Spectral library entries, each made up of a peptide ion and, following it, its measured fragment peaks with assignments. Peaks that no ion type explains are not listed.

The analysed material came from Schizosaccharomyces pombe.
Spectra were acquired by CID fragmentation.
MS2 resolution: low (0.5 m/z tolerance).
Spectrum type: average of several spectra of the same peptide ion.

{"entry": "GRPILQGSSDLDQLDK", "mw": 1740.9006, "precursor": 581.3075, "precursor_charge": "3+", "mz": [333.20, 405.40, 448.80, 506.50, 537.40, 539.70, 553.70, 563.20, 618.30, 620.50, 665.20, 684.40, 731.50, 732.60, 741.10, 798.70, 846.40, 847.60, 933.40, 1077.40], "intensity": [19, 20, 16, 31, 21, 28, 32, 100, 53, 13, 33, 19, 36, 18, 74, 94, 29, 15, 18, 13], "annotation": ["b6(2+)", "b8(2+)", "b9(2+)", "b10(2+)", "b5", "y10(2+)", "b11-H2O(2+)", "b11(2+)", "y5", "b12(2+)", "b6", "b13(2+)", "y6", "y6 iso1", "b14(2+)", "b15(2+)", "y7", "y7 iso1", "y8", "y10"]}
P(correct): 99%

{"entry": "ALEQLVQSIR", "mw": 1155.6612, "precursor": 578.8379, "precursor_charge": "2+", "mz": [288.20, 375.30, 486.80, 503.30, 538.30, 543.30, 555.40, 569.90, 602.40, 603.40, 654.30, 715.50, 782.40, 843.60, 869.40, 972.50, 982.50], "intensity": [18, 60, 18, 66, 15, 33, 44, 100, 68, 14, 41, 24, 36, 26, 20, 14, 17], "annotation": ["y2", "y3", "y8(2+)", "y4", "b5-NH3", "y9(2+)", "b5", "p-H2O(2+)", "y5", "y5 iso1", "b6", "y6", "b7", "y7", "b8", "y8", "b9"]}
P(correct): 99%

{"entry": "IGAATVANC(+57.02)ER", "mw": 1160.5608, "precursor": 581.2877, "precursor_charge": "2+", "mz": [396.20, 464.20, 487.30, 495.30, 496.20, 513.30, 561.20, 566.30, 572.10, 649.30, 650.30, 748.30, 749.40, 849.50, 850.50, 920.50], "intensity": [9, 9, 8, 29, 7, 11, 13, 12, 100, 86, 21, 34, 10, 32, 10, 9], "annotation": ["b5-H2O", "y3", "y9-H2O(2+)", "b6-H2O", "b6-H2O iso1", "b6", "y4-NH3", "b7-H2O", "p-H2O(2+)", "y5", "y5 iso1", "y6", "y6 iso1", "y7", "y7 iso1", "y8"]}
P(correct): 99%

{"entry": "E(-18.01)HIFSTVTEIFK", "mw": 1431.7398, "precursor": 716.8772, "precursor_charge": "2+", "mz": [249.10, 362.30, 481.30, 509.40, 596.40, 637.60, 661.30, 679.40, 697.50, 778.50, 924.60, 925.60, 1071.60, 1072.70, 1184.70], "intensity": [44, 41, 23, 31, 23, 46, 19, 24, 20, 17, 89, 33, 100, 23, 22], "annotation": ["b2", "b3", "a4", "b4", "b5", "y5", "y11(2+)", "b6-H2O", "b6", "b7-H2O", "y8", "y8 iso1", "y9", "y9 iso1", "y10"]}
P(correct): 99%

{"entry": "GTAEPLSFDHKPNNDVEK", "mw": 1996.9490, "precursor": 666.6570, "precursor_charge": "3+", "mz": [359.10, 375.30, 541.00, 547.50, 614.30, 715.50, 772.00, 815.40, 820.70, 885.10, 920.30], "intensity": [2, 2, 6, 14, 13, 5, 3, 5, 100, 10, 15], "annotation": ["b4", "y3", "y9(2+)", "y14(3+)", "y16(3+)", "y12(2+)", "y13(2+)", "y7", "y14(2+)", "y15(2+)", "y16(2+)"]}
P(correct): 99%